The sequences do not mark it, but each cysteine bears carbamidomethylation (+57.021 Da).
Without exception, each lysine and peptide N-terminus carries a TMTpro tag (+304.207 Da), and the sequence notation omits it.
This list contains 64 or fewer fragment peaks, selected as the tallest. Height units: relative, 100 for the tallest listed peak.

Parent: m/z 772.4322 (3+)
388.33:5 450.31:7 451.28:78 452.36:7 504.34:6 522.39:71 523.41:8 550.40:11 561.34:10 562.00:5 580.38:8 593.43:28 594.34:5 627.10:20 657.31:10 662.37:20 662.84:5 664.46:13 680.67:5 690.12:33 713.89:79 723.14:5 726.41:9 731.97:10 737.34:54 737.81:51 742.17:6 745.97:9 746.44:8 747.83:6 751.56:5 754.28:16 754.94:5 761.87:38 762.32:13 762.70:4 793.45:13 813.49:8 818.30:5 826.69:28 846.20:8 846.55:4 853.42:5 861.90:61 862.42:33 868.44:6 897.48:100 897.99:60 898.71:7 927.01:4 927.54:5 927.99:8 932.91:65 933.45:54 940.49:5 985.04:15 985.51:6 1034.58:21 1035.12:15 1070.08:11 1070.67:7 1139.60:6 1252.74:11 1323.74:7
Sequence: TGGNYAASLLAQAEAAAK [firm, 99%]
Calculated monoisotopic mass: 2314.2778 Da
Precursor error: -1.3 ppm
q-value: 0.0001
Taxon: Streptomyces formicae
Observed mass: 2314.275 Da
Residues the ladder does not order: T1-G2, G3-A6, A7-L9
Fragment assignments: 897.48 = b16++; 451.28 = y1+; 522.39 = y2+; 932.91 = b17++; 861.90 = b15++; 761.87 = b13++; 826.69 = b14++; 593.43 = y3+; 662.37 = b11++; 627.10 = b10++; 793.45 = y5+; 664.46 = y4+; 1252.74 = b10+; 561.34 = b9-H2O++; 726.41 = b12++; 523.41 = y2+ M+1; 452.36 = y1+ M+1; 1323.74 = b11+; 1139.60 = b9+; 504.34 = y2-H2O+; 868.44 = b6+; 594.34 = y3+ M+1; 846.55 = y6-H2O+; 927.01 = y16++

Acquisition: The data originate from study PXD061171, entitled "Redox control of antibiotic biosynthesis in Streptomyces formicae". Source organism: Streptomyces formicae. Recorded for this sample: material: whole-cell biomass; medium: SFM agar; time: 5 days growth. The protein sample was treated with trypsin for digestion. How were the spectra acquired? On Orbitrap Eclipse, using CID. Fragment m/z values are accurate only to about 0.5.